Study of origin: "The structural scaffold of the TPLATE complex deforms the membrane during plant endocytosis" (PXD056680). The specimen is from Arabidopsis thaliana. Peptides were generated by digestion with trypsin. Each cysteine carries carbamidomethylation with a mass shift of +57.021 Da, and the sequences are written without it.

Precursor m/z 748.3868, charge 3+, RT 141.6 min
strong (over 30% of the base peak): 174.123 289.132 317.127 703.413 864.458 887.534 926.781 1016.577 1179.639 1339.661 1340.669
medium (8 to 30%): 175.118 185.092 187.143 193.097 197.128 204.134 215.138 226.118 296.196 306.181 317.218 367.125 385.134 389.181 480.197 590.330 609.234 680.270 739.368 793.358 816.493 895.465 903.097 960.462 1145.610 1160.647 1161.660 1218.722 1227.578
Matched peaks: b4-H2O 385.13 | y3-NH3 389.18 | y6 739.37 | y16++ 864.46 | y8 895.47 | y10 1145.61
Assignment: EDGTIPSIVADHIGVYLGCVK (0.60)
Measured neutral mass: 2242.139 Da